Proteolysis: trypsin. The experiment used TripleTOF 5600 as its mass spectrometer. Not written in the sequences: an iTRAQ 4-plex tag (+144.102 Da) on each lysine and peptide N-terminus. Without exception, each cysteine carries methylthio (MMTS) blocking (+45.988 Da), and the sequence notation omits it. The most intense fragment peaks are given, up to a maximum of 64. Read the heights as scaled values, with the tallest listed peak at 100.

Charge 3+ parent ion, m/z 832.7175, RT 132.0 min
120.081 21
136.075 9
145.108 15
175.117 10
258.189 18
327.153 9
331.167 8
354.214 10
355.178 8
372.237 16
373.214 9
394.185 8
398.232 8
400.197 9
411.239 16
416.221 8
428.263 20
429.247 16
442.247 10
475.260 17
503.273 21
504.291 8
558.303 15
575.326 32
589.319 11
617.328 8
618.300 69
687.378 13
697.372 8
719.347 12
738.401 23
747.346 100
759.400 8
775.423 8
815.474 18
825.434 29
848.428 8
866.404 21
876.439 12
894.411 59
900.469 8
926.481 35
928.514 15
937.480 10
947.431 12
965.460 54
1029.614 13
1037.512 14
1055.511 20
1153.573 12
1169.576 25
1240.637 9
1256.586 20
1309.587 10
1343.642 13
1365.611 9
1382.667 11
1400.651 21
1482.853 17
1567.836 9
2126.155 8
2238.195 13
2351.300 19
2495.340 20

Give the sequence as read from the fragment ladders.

The 3+ precursor ion, m/z 832.7175, has neutral mass 2495.131 Da.

We read the y series from the C-terminus, starting from water plus a proton (19.018):
y1 175.117: +156.099 = R
y 428.263: +253.146 = a gap that may be P + R (this step gives no order)
y 575.326: +147.063 = F
y 738.401: +163.075 = Y
y 825.434: +87.033 = S
y 926.481: +101.047 = T
y 1055.511: +129.030 = E
y 1256.586: +201.075 = a gap that may be N + S (this step gives no order)
y 1400.651: +144.065 = a gap that may be G + S (this step gives no order)
MH+ - last y ion: 1095.49 = a gap of unknown composition

With a proton (1.007) as the starting point, the b ladder from the N-terminus reads:
b1 258.189: +257.182 = L/I with the terminal +144.10
b2 372.237: +114.048 = N
b3 503.273: +131.036 = M
b4 618.300: +115.027 = D
b5 747.346: +129.046 = E
b6 894.411: +147.065 = F
b7 965.460: +71.049 = A

The complement of y 1400.651 lies 131.03 from b 965.460: M

Partial sequence: LNMDEFAM<144.065><201.075>ETSYF<253.146>R. Leu and Ile weigh the same, so both are written L.

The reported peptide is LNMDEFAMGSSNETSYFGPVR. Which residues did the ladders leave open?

144.065 Da is GS, whose residues add up to 144.053.
201.075 Da is SN, whose residues add up to 201.075.
253.146 Da is GPV, whose residues add up to 253.143.
The whole peptide comes to 2495.122 Da, against 2495.131 measured.

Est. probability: 0.99
Assignments:
747.35 b(5)
618.30 b(4)
894.41 b(6)
965.46 b(7)
926.48 y(8)
575.33 y(5)
825.43 y(7)
1169.58 y(10)
738.40 y(6)
503.27 b(3)
866.40 y(16)-H2O^2+
1400.65 y(13)
120.08 imm(F)
1055.51 y(9)
428.26 y(4)
1256.59 y(11)
258.19 b(1)
372.24 b(2)
411.24 y(4)-NH3
145.11 intact tag
558.30 y(5)-NH3
1037.51 y(9)-H2O
1343.64 y(12)
947.43 b(7)-H2O
719.35 a(5)
1309.59 b(11)-H2O
354.21 y(3)-NH3
175.12 y(1)
136.08 imm(Y)